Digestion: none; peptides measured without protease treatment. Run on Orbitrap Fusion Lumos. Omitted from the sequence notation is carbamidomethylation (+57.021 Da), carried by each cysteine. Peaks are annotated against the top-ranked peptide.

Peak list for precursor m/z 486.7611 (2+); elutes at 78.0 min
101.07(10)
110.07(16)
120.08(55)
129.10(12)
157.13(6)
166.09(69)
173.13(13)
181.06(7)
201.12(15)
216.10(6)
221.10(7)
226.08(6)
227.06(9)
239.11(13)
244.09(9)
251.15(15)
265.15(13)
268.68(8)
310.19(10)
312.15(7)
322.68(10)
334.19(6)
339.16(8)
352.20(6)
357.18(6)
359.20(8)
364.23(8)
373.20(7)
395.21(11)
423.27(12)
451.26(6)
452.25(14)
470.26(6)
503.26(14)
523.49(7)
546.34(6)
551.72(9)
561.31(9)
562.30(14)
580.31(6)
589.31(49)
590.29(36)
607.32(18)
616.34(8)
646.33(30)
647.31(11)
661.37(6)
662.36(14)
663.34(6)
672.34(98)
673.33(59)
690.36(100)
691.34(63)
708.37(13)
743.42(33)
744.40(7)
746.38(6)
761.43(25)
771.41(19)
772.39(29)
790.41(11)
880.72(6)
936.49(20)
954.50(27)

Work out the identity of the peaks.
166.09 (y1) | 265.15 (y2) | 503.26 (y4) | 616.34 (y5) | 244.09 (b2) | 357.18 (b3) | 470.26 (b4) | 607.32 (b5) | 708.37 (b6) | 226.08 (b2-H2O) | 227.06 (b2-NH3) | 339.16 (b3-H2O) | 452.25 (b4-H2O) | 589.31 (b5-H2O) | 590.29 (b5-NH3) | 690.36 (b6-H2O) | 691.34 (b6-NH3) | 790.41 (b7-NH3) | 395.21 (b7-H2O(2+)) | 101.07 (a1) | 216.10 (a2) | 173.13 (internal-TV-CO) | 201.12 (internal-TV) | 221.10 (internal-HT-H2O) | 239.11 (internal-HT) | 251.15 (internal-LH) | 334.19 (internal-LHT-H2O) | 352.20 (internal-LHT) | 364.23 (internal-LLH) | 451.26 (internal-LHTV) | 110.07 (H immonium) | 120.08 (F immonium)

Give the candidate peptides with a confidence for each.
QDLLHTVF
Reliability: very strong

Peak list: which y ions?
y1, y2, y4 and y5.

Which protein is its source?
Nicotinamide phosphoribosyltransferase (NAMPT, P43490, Homo sapiens), residues 455 to 462.

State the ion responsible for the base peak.
The ion at m/z 690.36 is b6-H2O, corresponding to the first 6 residues (QDLLHT), charge 1+ after loss of water.